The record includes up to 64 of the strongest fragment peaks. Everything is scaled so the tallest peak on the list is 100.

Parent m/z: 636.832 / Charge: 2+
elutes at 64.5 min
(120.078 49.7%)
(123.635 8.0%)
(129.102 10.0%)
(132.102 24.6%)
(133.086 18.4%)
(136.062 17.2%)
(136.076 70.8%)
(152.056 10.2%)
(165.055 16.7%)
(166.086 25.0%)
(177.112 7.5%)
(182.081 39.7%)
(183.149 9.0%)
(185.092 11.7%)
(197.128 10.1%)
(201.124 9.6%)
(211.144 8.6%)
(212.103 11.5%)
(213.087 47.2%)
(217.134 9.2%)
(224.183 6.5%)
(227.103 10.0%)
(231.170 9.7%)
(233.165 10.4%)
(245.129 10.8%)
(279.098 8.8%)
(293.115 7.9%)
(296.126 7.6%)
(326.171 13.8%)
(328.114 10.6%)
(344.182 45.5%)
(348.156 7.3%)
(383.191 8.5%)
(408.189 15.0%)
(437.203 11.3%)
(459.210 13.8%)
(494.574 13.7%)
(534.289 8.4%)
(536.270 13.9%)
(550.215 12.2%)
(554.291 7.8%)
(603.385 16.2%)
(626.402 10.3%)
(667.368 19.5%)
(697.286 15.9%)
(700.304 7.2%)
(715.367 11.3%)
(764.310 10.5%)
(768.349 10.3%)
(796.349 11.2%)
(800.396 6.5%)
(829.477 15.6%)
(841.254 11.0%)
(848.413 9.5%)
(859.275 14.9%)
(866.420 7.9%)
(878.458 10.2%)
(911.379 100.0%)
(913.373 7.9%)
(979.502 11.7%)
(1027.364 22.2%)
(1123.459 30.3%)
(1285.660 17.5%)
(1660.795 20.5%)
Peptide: EPVEVLPNVNY
Confidence: 99%
Elemental formula: C58H89N13O19
Theoretical neutral mass: 1271.6398 Da
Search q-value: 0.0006
Species: Homo sapiens
What each peak is:
136.076 → imm. Y
182.081 → y1
667.368 → b6
536.270 → b5-H2O
326.171 → b3
437.203 → b4-H2O
878.458 → b8
227.103 → b2
279.098 → y2-NH3
296.126 → y2

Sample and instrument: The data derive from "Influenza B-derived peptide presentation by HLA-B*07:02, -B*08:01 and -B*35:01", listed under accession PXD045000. The sample under study is from Homo sapiens. Conditions of this sample: strain: C1R.B*35:01; material: B-lymphoblastoid cells; genotype: transfected with HLA-B*35:01; treatment: uninfected; extract: HLA class I peptides immunopurified with W6/32 antibody; fraction: pool 1. The samples were not digested with a protease. Acquisition was done on Q Exactive.